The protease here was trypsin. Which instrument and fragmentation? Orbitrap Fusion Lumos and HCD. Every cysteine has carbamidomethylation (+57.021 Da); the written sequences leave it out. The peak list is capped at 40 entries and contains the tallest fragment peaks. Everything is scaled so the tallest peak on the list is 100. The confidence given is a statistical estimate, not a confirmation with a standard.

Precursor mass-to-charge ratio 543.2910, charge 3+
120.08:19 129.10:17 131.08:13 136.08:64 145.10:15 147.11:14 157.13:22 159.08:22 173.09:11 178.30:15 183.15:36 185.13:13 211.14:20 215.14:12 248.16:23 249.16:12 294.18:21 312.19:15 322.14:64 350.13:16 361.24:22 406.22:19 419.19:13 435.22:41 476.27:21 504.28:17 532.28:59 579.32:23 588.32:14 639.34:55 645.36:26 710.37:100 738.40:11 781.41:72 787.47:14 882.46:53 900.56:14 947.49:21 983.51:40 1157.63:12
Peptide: TGYLPITTAAYDLTK [very high, 99%]
Theoretical neutral mass: 1626.8505 Da; Explained intensity: 81%; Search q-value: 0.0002
Annotation: 710.37 [y6] | 781.41 [y7] | 136.08 [Y immonium] | 322.14 [b3] | 532.28 [b5] | 639.34 [y5] | 882.46 [y8] | 435.22 [b4] | 983.51 [y9] | 183.15 [internal LP-28] | 645.36 [b6] | 248.16 [y2] | 159.08 [b2] | 361.24 [y3] | 476.27 [y4] | 294.18 [internal PIT-18] | 211.14 [internal LP] | 504.28 [a5] | 129.10 [y1-18] | 350.13 [internal AYD] | 145.10 [internal TA-28] | 312.19 [internal PIT] | 147.11 [y1] | 588.32 [y11-18^2] | 131.08 [a2] | 215.14 [internal IT] | 173.09 [internal TA]